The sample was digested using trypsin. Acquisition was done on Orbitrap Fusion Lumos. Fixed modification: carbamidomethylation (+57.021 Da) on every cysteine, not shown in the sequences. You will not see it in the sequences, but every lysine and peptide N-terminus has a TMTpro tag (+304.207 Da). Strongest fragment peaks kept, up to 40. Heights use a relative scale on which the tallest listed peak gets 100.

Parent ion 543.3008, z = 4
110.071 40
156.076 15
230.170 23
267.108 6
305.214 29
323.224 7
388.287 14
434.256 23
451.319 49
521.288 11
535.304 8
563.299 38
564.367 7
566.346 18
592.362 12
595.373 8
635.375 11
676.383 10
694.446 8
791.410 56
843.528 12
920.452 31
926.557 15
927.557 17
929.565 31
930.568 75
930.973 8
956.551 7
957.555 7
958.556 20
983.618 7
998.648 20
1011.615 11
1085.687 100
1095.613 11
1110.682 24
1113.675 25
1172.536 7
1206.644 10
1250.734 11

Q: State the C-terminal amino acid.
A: Lysine (K)

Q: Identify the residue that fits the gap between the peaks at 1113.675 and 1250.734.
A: The observed gap, 137.059, agrees with the residue mass of histidine (H), 137.059.

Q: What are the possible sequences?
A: EELDEHDKDK, probability 99%

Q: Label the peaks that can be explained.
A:
110.071 H immonium
305.214 cleaved tag
434.256 b1
451.319 y1
535.304 a2
563.299 b2
566.346 y2
676.383 b3
791.410 b4
920.452 b5
998.648 y3
1113.675 y4
1172.536 b7
1250.734 y5

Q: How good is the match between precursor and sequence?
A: Referenced to the computed m/z of 543.3007, the error is +0.3 ppm.

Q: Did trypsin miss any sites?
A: 1 missed: after K8.

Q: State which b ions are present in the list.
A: b1, b2, b3, b4, b5 and b7.